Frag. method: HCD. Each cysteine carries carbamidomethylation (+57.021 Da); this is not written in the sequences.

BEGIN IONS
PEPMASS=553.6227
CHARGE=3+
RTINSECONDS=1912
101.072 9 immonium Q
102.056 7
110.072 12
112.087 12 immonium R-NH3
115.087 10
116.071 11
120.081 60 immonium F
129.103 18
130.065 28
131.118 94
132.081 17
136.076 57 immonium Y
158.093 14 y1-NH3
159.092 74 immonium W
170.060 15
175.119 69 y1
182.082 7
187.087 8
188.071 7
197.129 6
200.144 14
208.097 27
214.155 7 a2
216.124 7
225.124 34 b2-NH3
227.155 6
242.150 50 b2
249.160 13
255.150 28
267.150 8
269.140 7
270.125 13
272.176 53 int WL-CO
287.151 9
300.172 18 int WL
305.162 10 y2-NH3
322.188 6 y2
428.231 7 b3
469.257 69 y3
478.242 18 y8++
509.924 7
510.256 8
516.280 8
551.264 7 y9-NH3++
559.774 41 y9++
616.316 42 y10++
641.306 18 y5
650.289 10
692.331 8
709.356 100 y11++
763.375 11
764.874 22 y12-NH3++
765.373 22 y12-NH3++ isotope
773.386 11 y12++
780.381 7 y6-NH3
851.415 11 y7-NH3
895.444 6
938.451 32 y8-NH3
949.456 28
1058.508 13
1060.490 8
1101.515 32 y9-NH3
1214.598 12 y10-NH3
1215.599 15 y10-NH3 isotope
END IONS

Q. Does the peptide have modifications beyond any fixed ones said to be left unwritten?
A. Negative.

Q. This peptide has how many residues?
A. 13 residues.

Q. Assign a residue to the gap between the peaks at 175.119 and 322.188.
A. The peaks are 147.069 apart, matching phenylalanine (F) with residue mass 147.068.

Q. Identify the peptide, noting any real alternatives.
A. LQWLYSARGDFFR
Confidence: 99%
Competing matches: none in contention

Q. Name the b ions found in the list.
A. b2 and b3.

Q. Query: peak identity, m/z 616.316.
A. m/z 616.316 represents y10++, namely the last 10 residues (LYSARGDFFR), charge 2+.

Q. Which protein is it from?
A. Transferrin receptor protein 1 (TFRC, P02786), residues 639 to 651.

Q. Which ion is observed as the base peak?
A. m/z 709.356 is due to y11++, that is, the last 11 residues (WLYSARGDFFR), charge 2+.